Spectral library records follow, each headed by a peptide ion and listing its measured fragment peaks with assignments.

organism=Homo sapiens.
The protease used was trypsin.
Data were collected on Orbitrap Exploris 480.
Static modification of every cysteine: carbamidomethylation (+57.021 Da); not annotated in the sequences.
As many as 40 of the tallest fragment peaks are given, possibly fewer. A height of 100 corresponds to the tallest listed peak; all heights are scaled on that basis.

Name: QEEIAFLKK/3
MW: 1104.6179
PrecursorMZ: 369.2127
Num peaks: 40
120.081 96 imm(F)
127.087 10
129.066 10
129.102 100 y1-H2O
130.086 16 y1-NH3
147.113 25 y1
155.082 15
167.082 14
175.120 18
191.119 18 int AF-CO
195.076 26
197.129 21
213.087 17
215.138 21
219.113 10 int AF
226.430 9
226.460 40
227.618 12
240.099 13 b2-H2O
241.081 26 b2-NH3
242.186 27 int LK
257.198 12 y2-H2O
268.184 18 y4²⁺
275.208 44 y2
303.702 21 y5²⁺
386.169 8
387.153 11 b3
388.291 34 y3
415.761 23 y7-H2O²⁺
419.194 8
437.213 12
482.228 30 b4-H2O
483.217 8
535.360 48 y4
538.265 8
553.263 18 b5-H2O
584.284 20
606.397 42 y5
639.308 9
641.305 85
Conf.: 99%